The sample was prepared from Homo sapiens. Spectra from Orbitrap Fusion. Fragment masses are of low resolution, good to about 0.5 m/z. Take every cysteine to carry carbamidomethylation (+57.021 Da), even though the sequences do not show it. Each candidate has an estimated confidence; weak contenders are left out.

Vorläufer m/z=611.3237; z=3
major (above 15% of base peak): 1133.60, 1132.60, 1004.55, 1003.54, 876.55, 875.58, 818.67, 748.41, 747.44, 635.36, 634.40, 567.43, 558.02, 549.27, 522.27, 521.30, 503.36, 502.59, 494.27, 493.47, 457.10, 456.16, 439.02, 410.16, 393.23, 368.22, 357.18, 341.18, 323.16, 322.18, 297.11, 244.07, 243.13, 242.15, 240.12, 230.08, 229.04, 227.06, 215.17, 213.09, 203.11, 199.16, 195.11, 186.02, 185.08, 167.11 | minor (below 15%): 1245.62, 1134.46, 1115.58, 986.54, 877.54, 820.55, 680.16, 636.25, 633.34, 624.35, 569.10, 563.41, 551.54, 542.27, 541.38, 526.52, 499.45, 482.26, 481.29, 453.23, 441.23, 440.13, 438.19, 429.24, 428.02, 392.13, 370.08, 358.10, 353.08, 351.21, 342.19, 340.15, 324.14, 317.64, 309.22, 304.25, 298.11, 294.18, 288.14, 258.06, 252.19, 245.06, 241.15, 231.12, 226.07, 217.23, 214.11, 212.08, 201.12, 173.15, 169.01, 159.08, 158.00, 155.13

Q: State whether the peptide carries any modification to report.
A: Modified: yes (a heavy SILAC label on R16).

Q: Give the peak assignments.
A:
- y1 +R(+10), 185.08
- y2 +H, 322.18
- y3 +A, 393.23
- y4 +Q, 521.30
- y5 +L, 634.40
- y6 +L, 747.44
- y8 +GA, 875.58
- y8 2+, 438.19
- y9 +Q, 1003.54
- y9 2+, 502.59
- y10 +E, 1132.60
- y11 +I, 1245.62
- y12 2+ +L, 680.16
- y1-H2O, 167.11
- b2-H2O, 213.09
- b3-H2O, 341.18
- b4-H2O, 456.16
- a2, 203.11
- b4-H2O M+1, 457.10
- y4 M+1, 522.27
- y5 M+1, 635.36
- y6 M+1, 748.41
- y8 M+1, 876.55
- y9 M+1, 1004.55
- y10 M+1, 1133.60

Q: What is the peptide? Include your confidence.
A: ETQDLIEQGALLQAHR(+10), firm

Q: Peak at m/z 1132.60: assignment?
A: m/z 1132.60 is labelled y10, which refers to the last 10 residues (EQGALLQAHR), charge 1+.

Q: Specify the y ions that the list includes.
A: y1, y2, y3, y4, y5, y6, y8, y9, y10, y11 and y12.